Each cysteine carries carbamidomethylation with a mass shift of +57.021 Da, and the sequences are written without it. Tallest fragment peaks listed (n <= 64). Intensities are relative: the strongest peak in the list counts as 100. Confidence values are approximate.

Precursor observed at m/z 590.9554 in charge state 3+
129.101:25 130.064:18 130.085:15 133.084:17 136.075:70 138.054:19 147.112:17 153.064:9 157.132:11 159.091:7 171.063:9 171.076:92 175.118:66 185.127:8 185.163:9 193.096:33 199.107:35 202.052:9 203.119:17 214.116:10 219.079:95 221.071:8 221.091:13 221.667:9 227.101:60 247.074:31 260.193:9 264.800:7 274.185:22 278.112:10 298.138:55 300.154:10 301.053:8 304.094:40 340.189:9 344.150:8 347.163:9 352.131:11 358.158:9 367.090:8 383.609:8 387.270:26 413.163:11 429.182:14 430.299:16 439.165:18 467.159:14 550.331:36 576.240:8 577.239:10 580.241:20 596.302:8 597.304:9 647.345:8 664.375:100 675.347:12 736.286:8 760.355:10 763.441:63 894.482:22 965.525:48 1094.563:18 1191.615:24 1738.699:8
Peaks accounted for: 175.118 = y(1); 274.185 = y(2); 387.270 = y(3); 550.331 = y(4); 664.375 = y(5); 763.441 = y(6); 894.482 = y(7); 965.525 = y(8); 1094.563 = y(9); 1191.615 = y(10); 247.074 = b(2); 304.094 = b(3); 467.159 = b(4); 580.241 = b(5); 647.345 = y(5)-17; 219.079 = a(2); 439.165 = a(4); 193.096 = int. GY-28; 199.107 = int. PE-28; 214.116 = int. VN; 221.091 = int. GY; 227.101 = int. PE; 278.112 = int. NY; 298.138 = int. PEA; 352.131 = int. MGY; 429.182 = int. PEAM; 136.075 = Y immonium
First choice: DMGYLPEAMVNYLVR, probability 0.99
Modified residues: none; Formula: C79H123N19O23S2; Precursor error: -2.1 ppm; Share of listed intensity explained: 67%; Bond coverage: 13 of 14; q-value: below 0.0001; Organism: Nitrospira moscoviensis; Measured neutral mass: 1769.844 Da

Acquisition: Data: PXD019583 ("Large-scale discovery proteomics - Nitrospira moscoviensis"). Sample source (organism): Nitrospira moscoviensis. Recorded for this sample: run type: fraction series; strain: M-1; genome: NZ_CP011801.1; material: cells; medium: NOB mineral salts medium with nitrite; setting: membrane bioreactor, steady state; extract: soluble protein fraction, high pH reversed-phase fractionated; fraction: high pH fraction 6. The sample was digested using trypsin. The experiment used Q Exactive as its mass spectrometer.